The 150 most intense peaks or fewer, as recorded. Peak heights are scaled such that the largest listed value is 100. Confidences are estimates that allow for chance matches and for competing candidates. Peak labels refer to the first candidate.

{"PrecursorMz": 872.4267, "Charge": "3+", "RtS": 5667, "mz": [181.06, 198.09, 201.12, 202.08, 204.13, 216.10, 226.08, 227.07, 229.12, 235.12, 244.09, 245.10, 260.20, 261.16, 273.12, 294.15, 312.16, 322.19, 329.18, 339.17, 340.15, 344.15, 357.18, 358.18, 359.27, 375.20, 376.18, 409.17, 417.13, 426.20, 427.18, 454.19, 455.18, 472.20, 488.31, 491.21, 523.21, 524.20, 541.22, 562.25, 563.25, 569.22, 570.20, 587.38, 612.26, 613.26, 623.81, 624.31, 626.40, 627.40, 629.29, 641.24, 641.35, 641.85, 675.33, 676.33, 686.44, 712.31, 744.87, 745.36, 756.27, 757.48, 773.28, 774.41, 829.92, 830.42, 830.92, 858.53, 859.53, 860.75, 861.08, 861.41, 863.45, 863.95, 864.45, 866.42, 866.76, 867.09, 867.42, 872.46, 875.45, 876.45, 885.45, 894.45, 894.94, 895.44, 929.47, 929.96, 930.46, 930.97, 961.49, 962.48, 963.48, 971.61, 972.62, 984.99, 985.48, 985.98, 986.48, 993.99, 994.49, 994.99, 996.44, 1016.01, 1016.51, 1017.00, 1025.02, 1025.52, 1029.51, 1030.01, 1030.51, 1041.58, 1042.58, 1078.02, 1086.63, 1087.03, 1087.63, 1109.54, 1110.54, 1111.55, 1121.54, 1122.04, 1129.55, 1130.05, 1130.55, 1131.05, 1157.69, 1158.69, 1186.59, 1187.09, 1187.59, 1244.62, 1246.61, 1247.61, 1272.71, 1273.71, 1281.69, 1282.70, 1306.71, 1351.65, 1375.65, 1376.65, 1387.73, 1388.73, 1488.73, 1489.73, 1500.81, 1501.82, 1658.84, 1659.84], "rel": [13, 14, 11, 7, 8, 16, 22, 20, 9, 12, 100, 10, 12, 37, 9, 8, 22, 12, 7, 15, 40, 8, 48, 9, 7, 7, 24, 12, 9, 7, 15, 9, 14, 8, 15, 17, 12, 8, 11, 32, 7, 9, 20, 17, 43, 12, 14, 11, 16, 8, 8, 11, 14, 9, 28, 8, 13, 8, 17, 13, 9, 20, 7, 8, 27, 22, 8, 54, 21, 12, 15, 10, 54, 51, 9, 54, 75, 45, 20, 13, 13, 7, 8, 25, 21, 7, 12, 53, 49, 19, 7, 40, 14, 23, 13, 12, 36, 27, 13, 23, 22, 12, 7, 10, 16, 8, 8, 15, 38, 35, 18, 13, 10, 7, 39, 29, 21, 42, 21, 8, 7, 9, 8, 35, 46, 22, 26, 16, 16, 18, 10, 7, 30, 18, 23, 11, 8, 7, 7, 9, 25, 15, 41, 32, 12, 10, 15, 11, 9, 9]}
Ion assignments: 204.13 -> y2, 261.16 -> y3, 376.18 -> y4, 491.21 -> y5, 562.25 -> y6, 675.33 -> y7, 875.45 -> y9, 962.48 -> y10, 1109.54 -> y11, 1246.61 -> y12, 623.81 -> y12 2+, 1375.65 -> y13, 1488.73 -> y14, 744.87 -> y14 2+, 1658.84 -> y16, 829.92 -> y16 2+, 894.45 -> y17 2+, 929.96 -> y18 2+, 993.99 -> y19 2+, 1029.51 -> y20 2+, 1130.05 -> y22 2+, 1186.59 -> y23 2+, 244.09 -> b2, 357.18 -> b3, 629.29 -> b6, 885.45 -> y17-H2O 2+, 984.99 -> y19-H2O 2+, 985.48 -> y19-NH3 2+, 1078.02 -> y21-NH3 2+, 1121.54 -> y22-NH3 2+, 226.08 -> b2-H2O, 227.07 -> b2-NH3, 339.17 -> b3-H2O, 340.15 -> b3-NH3, 426.20 -> b4-H2O, 427.18 -> b4-NH3, 541.22 -> b5-NH3, 612.26 -> b6-NH3, 996.44 -> b10-H2O, 1351.65 -> b13-H2O, 216.10 -> a2, 329.18 -> a3, 866.42 -> precursor-H2O 3+, 201.12 -> int LS, 202.08 -> int SN, 229.12 -> int DL, 273.12 -> int SNA, 245.10 -> b2 13C, 358.18 -> b3 13C, 563.25 -> y6 13C, 624.31 -> y12 2+ 13C, 676.33 -> y7 13C, 745.36 -> y14 2+ 13C, 830.42 -> y16 2+ 13C, 830.92 -> y16 2+ 13C2, 866.76 -> precursor-H2O 3+ 13C, 867.09 -> precursor-H2O 3+ 13C2, 867.42 -> precursor-H2O 3+ 13C3, 876.45 -> y9 13C, 894.94 -> y17 2+ 13C, 895.44 -> y17 2+ 13C2, 930.46 -> y18 2+ 13C, 930.97 -> y18 2+ 13C2, 963.48 -> y10 13C, 985.98 -> y19-NH3 2+ 13C, 986.48 -> y19-NH3 2+ 13C2, 994.49 -> y19 2+ 13C, 1030.01 -> y20 2+ 13C, 1030.51 -> y20 2+ 13C2, 1110.54 -> y11 13C, 1111.55 -> y11 13C2, 1122.04 -> y22-NH3 2+ 13C, 1130.55 -> y22 2+ 13C, 1131.05 -> y22 2+ 13C2, 1187.09 -> y23 2+ 13C, 1187.59 -> y23 2+ 13C2, 1247.61 -> y12 13C, 1376.65 -> y13 13C, 1489.73 -> y14 13C, 1659.84 -> y16 13C
Assignment: QDLSNAQAEGLIEHFSTVIADN(+0.98)GGK (confidence 99%)
Formula: C111H175N31O42
Stretches of unproven order: Q1-D2, S4-N5, G10-L11, T17-V18, G24-K25

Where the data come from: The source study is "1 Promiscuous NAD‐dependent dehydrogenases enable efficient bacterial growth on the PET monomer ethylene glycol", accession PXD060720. The sample was prepared from Paracoccus denitrificans SD1. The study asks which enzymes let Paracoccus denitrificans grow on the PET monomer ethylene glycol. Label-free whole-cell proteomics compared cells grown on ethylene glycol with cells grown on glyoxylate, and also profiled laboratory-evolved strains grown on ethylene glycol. The sample: material: cells. Proteolytic enzyme: trypsin. Mass spectrometer: Orbitrap Exploris 480. Fragmentation method: HCD.